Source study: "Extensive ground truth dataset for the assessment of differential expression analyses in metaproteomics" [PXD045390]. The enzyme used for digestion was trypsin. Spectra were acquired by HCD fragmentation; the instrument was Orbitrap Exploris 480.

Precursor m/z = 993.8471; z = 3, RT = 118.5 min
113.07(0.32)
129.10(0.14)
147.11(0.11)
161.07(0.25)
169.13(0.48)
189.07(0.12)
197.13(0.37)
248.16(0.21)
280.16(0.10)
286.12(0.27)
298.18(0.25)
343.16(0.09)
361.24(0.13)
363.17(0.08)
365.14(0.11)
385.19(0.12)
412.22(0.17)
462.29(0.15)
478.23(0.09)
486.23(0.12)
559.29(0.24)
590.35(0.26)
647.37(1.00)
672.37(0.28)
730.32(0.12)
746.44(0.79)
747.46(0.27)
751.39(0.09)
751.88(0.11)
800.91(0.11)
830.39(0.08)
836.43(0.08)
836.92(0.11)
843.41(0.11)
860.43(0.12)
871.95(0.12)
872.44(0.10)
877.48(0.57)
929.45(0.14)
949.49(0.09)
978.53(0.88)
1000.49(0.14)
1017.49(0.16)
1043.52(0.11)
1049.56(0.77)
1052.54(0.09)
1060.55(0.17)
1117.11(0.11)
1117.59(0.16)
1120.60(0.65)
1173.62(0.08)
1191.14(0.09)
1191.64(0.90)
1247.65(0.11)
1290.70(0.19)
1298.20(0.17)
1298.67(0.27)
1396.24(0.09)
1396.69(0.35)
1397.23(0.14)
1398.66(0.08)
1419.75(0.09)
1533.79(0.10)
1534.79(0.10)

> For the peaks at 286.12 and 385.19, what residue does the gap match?
They sit 99.07 apart, and that matches valine (V) (residue mass 99.07).

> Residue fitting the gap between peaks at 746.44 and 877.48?
For a gap of 131.04, the match is methionine (M), with residue mass 131.04.

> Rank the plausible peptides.
1. GMPVTNFISEEKLNEVAAATMVGGATLTK (99%)

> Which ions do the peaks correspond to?
647.37: y7
1191.64: y13
978.53: y10
746.44: y8
1049.56: y11
1120.60: y12
877.48: y9
169.13: internal PV-CO
197.13: internal PV
672.37: internal PVTNFI
286.12: b3
590.35: y6
161.07: a2
298.18: internal PVT
559.29: internal PVTNF
248.16: y2
1290.70: y14
1060.55: y21 2+
412.22: internal PVTN
462.29: y4
929.45: b9-H2O
129.10: y1-H2O
361.24: y3
189.07: b2
385.19: b4
860.43: b8
486.23: b5
730.32: b7-NH3
1247.65: y24 2+
147.11: y1
1043.52: b20-NH3 2+
843.41: b8-NH3
280.16: internal PVT-H2O
1534.79: y16 isotope
1533.79: y16
1419.75: y15
1396.24: y27 2+
1173.62: y13-H2O
363.17: internal TNF

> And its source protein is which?
Malate dehydrogenase (mdh, Q8A0W0, Bacteroides thetaiotaomicron), residues 192 to 220.

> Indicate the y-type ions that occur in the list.
y1, y2, y3, y4, y6, y7, y8, y9, y10, y11, y12, y13, y14, y15, y16, y21, y24 and y27.

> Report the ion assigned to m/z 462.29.
That's y4 at m/z 462.29, in other words the last 4 residues (TLTK), charge 1+.